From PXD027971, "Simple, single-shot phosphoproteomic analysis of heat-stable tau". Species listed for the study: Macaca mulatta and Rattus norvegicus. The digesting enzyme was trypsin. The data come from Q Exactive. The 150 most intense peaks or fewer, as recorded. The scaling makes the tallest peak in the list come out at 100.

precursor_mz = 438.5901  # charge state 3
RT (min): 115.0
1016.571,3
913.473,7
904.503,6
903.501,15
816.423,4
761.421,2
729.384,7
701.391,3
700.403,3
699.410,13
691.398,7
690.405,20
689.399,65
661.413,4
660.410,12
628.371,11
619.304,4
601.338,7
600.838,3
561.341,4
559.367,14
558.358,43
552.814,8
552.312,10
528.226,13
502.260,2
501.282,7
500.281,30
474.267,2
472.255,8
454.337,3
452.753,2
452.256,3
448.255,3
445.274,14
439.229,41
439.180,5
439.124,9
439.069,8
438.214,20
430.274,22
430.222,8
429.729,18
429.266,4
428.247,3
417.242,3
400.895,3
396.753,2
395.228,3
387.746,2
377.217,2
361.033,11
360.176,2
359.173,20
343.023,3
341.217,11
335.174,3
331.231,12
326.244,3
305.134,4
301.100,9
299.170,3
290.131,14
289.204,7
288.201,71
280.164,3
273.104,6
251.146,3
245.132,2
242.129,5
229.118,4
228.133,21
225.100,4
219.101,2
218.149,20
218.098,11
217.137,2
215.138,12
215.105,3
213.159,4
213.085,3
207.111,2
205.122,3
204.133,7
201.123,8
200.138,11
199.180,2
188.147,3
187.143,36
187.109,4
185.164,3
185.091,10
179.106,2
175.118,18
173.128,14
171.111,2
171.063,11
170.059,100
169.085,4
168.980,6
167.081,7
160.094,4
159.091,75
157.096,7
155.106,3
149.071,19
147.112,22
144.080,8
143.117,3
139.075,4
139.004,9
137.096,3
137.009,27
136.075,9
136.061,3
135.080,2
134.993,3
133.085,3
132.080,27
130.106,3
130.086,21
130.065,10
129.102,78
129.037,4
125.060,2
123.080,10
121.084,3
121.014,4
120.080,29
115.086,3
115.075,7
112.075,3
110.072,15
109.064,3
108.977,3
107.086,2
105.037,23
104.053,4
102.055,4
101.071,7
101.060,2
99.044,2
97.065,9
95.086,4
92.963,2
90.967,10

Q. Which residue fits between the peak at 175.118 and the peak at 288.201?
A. The distance between the peaks is 113.083, which fits the residue mass of leucine or isoleucine (L/I), 113.084.

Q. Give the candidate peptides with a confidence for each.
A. IPSLGFAKPDLR
Confidence: 0.99

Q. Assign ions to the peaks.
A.
175.118 → y1
288.201 → y2
500.281 → y4
628.371 → y5
699.410 → y6
903.501 → y8
452.256 → y8^2
552.312 → y10^2
600.838 → y11^2
400.895 → y11^3
242.129 → y4-NH3^2
280.164 → b3-H2O
120.080 → F immonium
121.084 → F immonium iso1
289.204 → y2 iso1
501.282 → y4 iso1
552.814 → y10^2 iso1
904.503 → y8 iso1